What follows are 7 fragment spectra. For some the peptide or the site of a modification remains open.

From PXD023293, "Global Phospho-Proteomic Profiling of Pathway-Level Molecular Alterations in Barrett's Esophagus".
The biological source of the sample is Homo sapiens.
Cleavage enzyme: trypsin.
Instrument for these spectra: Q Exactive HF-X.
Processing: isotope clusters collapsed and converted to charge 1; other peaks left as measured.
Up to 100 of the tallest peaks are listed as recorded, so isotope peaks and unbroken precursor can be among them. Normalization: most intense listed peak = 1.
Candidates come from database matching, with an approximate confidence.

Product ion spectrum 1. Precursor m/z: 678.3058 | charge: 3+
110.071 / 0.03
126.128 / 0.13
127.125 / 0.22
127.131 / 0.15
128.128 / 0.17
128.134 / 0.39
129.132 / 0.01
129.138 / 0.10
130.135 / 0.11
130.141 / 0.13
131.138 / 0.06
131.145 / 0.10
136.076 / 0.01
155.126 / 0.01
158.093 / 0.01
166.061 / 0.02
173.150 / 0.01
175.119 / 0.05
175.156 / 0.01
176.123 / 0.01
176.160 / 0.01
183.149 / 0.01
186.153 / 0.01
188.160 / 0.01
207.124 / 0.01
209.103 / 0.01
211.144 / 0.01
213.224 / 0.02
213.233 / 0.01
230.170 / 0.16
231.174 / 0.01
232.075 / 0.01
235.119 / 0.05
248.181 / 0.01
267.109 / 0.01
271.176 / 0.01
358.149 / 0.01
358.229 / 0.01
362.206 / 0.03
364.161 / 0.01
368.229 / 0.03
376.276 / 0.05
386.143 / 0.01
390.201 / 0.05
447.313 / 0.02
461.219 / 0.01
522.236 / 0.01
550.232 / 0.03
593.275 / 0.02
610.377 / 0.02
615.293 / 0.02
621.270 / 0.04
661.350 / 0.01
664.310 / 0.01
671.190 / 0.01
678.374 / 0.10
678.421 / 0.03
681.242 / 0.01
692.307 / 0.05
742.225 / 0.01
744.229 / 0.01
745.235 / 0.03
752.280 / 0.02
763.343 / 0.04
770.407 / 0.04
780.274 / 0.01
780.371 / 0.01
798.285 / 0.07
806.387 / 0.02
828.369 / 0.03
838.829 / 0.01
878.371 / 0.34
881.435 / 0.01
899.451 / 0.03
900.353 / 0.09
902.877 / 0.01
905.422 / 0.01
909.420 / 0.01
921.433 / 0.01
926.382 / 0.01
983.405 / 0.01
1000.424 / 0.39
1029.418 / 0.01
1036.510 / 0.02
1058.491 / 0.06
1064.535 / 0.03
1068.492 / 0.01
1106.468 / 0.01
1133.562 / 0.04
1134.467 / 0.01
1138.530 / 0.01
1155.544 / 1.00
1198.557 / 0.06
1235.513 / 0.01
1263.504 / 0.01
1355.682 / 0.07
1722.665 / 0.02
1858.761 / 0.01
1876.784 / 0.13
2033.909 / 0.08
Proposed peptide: (+229.16)-C(+57.02)C(+57.02)AAADPHEC(+57.02)YAK(+229.16) plus a sodium ion in place of a proton (+21.982 Da), site not determined
Conf.: probable
Marked peaks: immonium H (110.071); reporter ion (126.128); reporter ion (127.125); reporter ion (127.131); reporter ion (128.128); reporter ion (128.134); reporter ion (129.132); reporter ion (129.138); reporter ion (130.135); reporter ion (130.141); reporter ion (131.138); reporter ion (131.145); immonium Y (136.076); int(PH-28) (207.124); tag ion (230.170); tag ion M+1 (231.174); int(C(+57.02)A) (232.075); int(PH) (235.119); a1 (362.206); y1 (376.276); int(PHE(+21.98)) (386.143); b1 (390.201); y2 (447.313); y5(2+) (461.219); a2 (522.236); b2 (550.232); a3 (593.275); y3 (610.377); b3 (621.270); a4 (664.310); b4 (692.307); b5 (763.343); y4 (770.407); int(PHE(+21.98)C(+57.02)YA) (780.274); b6 (878.371); y5 (921.433); y6 (1058.491); y7 (1155.544); a9 (1235.513); b9 (1263.504)

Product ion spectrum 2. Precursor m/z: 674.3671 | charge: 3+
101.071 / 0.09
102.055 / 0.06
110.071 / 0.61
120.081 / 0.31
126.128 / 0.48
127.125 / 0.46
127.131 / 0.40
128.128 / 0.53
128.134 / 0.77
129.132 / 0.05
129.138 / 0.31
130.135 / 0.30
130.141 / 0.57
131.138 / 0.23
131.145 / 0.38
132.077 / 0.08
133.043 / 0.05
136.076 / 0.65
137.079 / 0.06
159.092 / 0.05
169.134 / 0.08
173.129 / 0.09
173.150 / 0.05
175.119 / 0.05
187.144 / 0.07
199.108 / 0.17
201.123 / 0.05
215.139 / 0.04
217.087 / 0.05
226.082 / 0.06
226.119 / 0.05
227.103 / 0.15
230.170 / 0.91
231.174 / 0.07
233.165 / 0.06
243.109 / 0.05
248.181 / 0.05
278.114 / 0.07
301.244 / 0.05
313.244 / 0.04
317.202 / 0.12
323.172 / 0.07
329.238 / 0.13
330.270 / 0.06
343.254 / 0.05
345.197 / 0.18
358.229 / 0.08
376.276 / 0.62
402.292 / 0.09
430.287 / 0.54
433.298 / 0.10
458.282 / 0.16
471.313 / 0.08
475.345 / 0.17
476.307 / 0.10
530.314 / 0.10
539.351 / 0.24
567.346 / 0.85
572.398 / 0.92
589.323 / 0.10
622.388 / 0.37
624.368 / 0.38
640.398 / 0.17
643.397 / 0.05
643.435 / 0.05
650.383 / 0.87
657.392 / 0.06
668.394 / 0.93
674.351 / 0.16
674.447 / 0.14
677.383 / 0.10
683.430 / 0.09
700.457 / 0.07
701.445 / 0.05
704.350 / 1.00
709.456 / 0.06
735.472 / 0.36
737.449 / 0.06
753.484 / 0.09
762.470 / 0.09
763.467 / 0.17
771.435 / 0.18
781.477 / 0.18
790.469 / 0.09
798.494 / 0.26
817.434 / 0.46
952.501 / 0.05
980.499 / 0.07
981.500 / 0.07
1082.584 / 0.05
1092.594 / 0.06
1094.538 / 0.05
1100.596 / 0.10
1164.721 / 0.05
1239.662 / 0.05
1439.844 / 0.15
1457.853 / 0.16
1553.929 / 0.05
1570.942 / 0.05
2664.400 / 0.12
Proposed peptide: (+229.16)-DIMDLYNQPEPVK(+229.16) isolated at M+1
Conf.: confident
Marked peaks: immonium Q (101.071); immonium E (102.055); reporter ion (126.128); reporter ion (127.125); reporter ion (127.131); reporter ion (128.128); reporter ion (128.134); reporter ion (129.132); reporter ion (129.138); reporter ion (130.135); reporter ion (130.141); reporter ion (131.138); reporter ion (131.145); immonium Y (136.076); immonium Y M+1 (137.079); tag ion (230.170); tag ion M+1 (231.174); a1 (317.202); b1 (345.197); y1 (376.276); a2 (430.287); b2 (458.282); y2 (475.345); y3 (572.398); b3 (589.323); y4-18 (683.430); y4 (701.445); b4 (704.350); y5 (798.494); b5 (817.434); a6 (952.501); b6 (980.499); b6 M+1 (981.500); b7 (1094.538)

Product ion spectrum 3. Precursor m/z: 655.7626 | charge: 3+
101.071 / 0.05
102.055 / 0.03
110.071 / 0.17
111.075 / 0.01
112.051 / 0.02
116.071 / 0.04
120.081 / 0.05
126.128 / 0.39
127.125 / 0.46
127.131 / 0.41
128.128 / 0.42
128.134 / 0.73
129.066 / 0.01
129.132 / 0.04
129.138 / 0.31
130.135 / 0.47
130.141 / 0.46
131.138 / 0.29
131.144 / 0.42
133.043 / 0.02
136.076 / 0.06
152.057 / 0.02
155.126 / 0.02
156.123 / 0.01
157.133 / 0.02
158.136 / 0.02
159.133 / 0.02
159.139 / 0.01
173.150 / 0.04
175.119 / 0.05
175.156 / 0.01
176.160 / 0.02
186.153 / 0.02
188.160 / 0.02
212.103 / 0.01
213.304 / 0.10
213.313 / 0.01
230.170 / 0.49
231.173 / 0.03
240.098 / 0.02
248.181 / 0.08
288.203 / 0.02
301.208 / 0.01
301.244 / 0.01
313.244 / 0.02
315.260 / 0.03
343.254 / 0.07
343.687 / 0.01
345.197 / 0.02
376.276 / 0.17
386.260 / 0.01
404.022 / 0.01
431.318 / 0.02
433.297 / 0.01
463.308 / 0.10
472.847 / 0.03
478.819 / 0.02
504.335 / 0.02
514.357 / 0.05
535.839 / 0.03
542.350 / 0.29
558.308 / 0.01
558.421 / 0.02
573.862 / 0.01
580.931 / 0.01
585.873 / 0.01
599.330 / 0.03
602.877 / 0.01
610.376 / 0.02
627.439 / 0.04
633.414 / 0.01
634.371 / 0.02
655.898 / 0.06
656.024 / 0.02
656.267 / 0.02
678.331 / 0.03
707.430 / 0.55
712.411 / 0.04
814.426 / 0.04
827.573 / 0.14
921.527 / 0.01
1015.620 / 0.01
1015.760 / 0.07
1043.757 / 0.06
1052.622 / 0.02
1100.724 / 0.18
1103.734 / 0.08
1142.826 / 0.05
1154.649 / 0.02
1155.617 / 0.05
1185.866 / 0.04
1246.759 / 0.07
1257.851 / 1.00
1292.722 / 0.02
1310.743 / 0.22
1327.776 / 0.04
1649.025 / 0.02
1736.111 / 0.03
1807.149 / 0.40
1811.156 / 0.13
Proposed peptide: (+229.16)-K(+229.16)K(+229.16)VVDPFSK(+229.16) isolated at M+1
Conf.: confident
Marked peaks: immonium F (120.081); reporter ion (126.128); reporter ion (127.125); reporter ion (127.131); reporter ion (128.128); reporter ion (128.134); reporter ion (129.132); reporter ion (129.138); reporter ion (130.135); reporter ion (130.141); reporter ion (131.138); reporter ion (131.144); tag ion (230.170); tag ion M+1 (231.173); y1 (376.276); y2 (463.308); b2(2+) (472.847); y3 (610.376); y4 (707.430); y6 (921.527); a3 (1015.760); b3 (1043.757); b4 (1142.826); b5 (1257.851)

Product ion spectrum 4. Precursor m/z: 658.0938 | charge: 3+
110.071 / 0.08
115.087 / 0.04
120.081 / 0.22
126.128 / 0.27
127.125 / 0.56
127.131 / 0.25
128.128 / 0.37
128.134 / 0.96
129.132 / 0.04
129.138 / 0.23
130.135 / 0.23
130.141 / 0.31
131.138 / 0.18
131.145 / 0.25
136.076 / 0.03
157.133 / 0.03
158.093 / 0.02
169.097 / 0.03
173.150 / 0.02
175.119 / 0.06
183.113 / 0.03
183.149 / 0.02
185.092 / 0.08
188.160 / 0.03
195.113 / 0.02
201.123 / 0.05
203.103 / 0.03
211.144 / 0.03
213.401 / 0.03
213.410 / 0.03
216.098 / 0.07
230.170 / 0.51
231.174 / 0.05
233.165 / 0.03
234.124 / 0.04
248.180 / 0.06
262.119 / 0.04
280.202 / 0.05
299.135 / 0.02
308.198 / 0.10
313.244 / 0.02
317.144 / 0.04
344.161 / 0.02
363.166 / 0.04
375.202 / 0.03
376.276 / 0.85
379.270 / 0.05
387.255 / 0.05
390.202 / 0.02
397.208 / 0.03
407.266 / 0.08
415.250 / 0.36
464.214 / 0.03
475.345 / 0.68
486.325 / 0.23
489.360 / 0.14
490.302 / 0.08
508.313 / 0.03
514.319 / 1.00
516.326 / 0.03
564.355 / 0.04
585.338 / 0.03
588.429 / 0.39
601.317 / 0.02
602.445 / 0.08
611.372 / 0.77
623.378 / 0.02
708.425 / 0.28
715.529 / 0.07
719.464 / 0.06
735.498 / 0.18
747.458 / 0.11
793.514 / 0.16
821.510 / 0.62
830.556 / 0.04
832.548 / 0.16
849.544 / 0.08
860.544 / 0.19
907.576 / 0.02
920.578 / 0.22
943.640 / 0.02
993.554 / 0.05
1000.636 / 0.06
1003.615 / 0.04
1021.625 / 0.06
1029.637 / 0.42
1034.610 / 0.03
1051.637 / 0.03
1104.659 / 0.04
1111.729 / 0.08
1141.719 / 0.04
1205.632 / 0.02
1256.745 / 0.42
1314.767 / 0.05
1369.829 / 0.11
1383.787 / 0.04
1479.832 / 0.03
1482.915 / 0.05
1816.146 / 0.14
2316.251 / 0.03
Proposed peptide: (+229.16)-C(+57.02)K(+229.16)IPALDLLIK(+229.16) isolated at M+1
Conf.: confident
Marked peaks: reporter ion (126.128); reporter ion (127.125); reporter ion (127.131); reporter ion (128.128); reporter ion (128.134); reporter ion (129.132); reporter ion (129.138); reporter ion (130.135); reporter ion (130.141); reporter ion (131.138); reporter ion (131.145); tag ion (230.170); tag ion M+1 (231.174); y1 (376.276); b1 (390.202); int(PALD) (397.208); y5-17(2+) (407.266); y2 (489.360); y3 (602.445); int(PALDLL) (623.378); y4 (715.529); a2 (719.464); b2 (747.458); y5 (830.556); a3 (832.548); b3 (860.544); y6 (943.640); y8 (1111.729); b6 (1141.719); b7 (1256.745); b8 (1369.829); b9 (1482.915)

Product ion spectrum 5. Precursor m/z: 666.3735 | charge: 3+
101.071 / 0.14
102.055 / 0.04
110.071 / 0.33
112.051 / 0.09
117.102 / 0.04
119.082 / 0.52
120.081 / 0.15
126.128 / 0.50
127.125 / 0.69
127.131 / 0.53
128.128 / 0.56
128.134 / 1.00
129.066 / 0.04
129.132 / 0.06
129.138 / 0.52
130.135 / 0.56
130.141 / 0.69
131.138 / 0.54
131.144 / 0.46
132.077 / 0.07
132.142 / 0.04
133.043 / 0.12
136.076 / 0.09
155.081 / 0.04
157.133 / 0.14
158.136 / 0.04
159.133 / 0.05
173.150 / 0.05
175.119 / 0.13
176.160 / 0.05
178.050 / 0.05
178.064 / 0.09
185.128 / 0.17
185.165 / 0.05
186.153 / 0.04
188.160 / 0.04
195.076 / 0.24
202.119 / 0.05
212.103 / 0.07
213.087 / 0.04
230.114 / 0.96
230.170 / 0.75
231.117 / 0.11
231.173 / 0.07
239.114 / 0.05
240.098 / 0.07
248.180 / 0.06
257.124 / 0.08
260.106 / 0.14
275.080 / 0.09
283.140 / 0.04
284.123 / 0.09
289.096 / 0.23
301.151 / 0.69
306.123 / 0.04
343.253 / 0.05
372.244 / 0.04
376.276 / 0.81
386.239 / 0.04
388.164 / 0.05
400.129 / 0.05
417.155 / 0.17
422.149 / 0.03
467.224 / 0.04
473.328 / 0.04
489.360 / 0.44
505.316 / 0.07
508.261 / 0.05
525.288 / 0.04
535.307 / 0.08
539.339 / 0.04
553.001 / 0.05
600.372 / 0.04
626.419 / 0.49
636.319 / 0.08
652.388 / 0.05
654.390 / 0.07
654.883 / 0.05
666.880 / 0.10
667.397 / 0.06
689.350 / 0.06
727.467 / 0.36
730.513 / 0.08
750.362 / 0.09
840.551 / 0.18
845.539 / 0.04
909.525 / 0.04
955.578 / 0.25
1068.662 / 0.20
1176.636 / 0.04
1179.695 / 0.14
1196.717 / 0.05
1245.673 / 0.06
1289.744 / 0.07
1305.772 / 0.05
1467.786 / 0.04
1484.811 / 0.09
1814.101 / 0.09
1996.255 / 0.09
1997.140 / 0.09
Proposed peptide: TQAIVC(+57.02)QQLDLTHLK(+229.16)
Conf.: confident
Marked peaks: immonium Q (101.071); immonium H (110.071); reporter ion (126.128); reporter ion (127.125); reporter ion (127.131); reporter ion (128.128); reporter ion (128.134); reporter ion (129.132); reporter ion (129.138); reporter ion (130.135); reporter ion (130.141); reporter ion (131.138); reporter ion (131.144); reporter ion M+1 (132.142); immonium C(cam) (133.043); int(AI-28) (157.133); int(AI-28) M+1 (158.136); int(AI) (185.128); a2 (202.119); b2-18 (212.103); b2-17 (213.087); b2 (230.114); tag ion (230.170); b2 M+1 (231.117); tag ion M+1 (231.173); int(TH) (239.114); int(QQ) (257.124); int(VC(+57.02)) (260.106); b3-18 (283.140); b3-17 (284.123); int(C(+57.02)Q) (289.096); b3 (301.151); y1 (376.276); int(VC(+57.02)Q) (388.164); int(C(+57.02)QQ) (417.155); int(DLTH) (467.224); y2 (489.360); y3 (626.419); y4 (727.467); y5 (840.551); y6 (955.578); y7 (1068.662); y8-17 (1179.695); y8 (1196.717); y10-17 (1467.786); y10 (1484.811)

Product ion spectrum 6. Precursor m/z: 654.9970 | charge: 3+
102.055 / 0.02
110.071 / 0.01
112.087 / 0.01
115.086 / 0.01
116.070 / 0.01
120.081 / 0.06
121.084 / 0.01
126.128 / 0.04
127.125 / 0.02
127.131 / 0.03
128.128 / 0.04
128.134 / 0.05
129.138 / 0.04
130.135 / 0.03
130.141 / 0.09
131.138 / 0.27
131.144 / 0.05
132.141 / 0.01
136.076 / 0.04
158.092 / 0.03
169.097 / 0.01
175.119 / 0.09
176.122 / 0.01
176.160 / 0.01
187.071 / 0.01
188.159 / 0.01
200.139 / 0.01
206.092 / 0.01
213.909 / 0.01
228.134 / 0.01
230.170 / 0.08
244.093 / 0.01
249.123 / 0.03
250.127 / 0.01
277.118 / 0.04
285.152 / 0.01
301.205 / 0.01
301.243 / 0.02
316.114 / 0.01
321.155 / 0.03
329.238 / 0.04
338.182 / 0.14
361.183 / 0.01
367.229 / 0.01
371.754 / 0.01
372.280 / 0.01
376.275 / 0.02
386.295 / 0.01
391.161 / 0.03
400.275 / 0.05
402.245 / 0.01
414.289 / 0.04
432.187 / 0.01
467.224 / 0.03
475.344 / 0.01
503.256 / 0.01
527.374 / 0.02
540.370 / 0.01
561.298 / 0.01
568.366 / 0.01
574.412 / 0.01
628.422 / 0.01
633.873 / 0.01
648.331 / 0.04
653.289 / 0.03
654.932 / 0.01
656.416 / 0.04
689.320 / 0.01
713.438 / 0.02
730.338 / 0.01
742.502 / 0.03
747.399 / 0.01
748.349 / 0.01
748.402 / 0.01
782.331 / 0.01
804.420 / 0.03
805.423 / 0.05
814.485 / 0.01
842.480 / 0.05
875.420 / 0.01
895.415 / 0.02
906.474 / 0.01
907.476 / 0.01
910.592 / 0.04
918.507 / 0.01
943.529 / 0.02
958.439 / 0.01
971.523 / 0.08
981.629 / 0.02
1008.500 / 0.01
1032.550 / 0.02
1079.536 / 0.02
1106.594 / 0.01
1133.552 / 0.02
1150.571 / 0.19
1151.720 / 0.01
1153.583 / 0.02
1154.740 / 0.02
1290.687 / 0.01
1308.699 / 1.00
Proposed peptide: (+229.16)-QC(+57.02)QTLQVSVADAEQ(+0.98)R
Conf.: unlikely
Lower-ranked matches: (+229.16)-QC(+57.02)Q(+0.98)TLQVSVADAEQR (unlikely); (+229.16)-QC(+57.02)QTLQ(+0.98)VSVADAEQR (unlikely)
Localization is not certain.
Marked peaks for the leading candidate: immonium E (102.055); immonium R-17 (112.087); reporter ion (126.128); reporter ion (127.125); reporter ion (127.131); reporter ion (128.128); reporter ion (128.134); reporter ion (129.138); reporter ion (130.135); reporter ion (130.141); reporter ion (131.138); reporter ion (131.144); reporter ion M+1 (132.141); y1-17 (158.092); y1 (175.119); y1 M+1 (176.122); tag ion (230.170); b4-17 (730.338); y9-17 (958.439)

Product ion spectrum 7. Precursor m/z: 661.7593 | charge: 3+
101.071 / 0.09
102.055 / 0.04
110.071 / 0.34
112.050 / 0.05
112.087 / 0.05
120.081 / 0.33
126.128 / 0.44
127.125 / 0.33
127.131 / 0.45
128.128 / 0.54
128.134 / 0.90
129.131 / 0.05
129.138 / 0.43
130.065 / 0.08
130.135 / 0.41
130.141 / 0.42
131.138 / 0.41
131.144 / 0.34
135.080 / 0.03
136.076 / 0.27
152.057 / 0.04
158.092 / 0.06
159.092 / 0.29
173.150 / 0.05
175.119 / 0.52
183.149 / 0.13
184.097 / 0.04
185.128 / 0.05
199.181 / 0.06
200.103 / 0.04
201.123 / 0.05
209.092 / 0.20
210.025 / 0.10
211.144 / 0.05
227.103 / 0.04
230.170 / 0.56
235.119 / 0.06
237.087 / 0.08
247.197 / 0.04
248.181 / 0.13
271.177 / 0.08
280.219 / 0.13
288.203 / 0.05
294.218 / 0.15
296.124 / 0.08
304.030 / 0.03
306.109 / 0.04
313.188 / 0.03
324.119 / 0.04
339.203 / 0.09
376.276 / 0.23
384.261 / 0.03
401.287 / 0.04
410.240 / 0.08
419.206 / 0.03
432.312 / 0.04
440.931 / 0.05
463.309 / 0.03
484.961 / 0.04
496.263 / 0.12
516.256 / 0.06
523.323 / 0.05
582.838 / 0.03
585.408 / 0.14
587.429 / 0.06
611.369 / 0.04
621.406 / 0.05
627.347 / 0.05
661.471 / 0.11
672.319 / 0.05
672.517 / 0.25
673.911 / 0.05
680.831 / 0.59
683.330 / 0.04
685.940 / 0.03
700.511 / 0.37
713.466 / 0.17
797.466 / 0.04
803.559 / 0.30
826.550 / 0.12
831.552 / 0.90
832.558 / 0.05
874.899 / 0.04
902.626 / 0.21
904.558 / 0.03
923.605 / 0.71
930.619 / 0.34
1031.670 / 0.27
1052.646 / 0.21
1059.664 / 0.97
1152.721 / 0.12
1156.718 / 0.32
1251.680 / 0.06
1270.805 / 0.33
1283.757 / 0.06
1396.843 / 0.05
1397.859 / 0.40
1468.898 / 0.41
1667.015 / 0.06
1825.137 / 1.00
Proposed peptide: (+229.16)-K(+229.16)LMVEPLQAILIR isolated at M+1
Conf.: confident
Marked peaks: immonium Q (101.071); immonium E (102.055); immonium R-17 (112.087); reporter ion (126.128); reporter ion (127.125); reporter ion (127.131); reporter ion (128.128); reporter ion (128.134); reporter ion (129.131); reporter ion (129.138); reporter ion (130.135); reporter ion (130.141); reporter ion (131.138); reporter ion (131.144); y1-17 (158.092); y1 (175.119); int(PL-28) (183.149); int(AI) (185.128); int(QA) (200.103); int(EP-18) (209.092); int(PL) (211.144); int(EP) (227.103); tag ion (230.170); y2-17 (271.177); y2 (288.203); b1(2+) (294.218); int(LQA) (313.188); int(PLQ) (339.203); y3-17 (384.261); y3 (401.287); int(PLQA) (410.240); int(PLQAI) (523.323); y5 (585.408); b1 (587.429); a2 (672.517); b2 (700.511); y6 (713.466); a3 (803.559); y7 (826.550); b3 (831.552); b3 M+1 (832.558); a4 (902.626); y8 (923.605); b4 (930.619); a5 (1031.670); y9 (1052.646); b5 (1059.664); b6 (1156.718); b8 (1397.859); b9 (1468.898)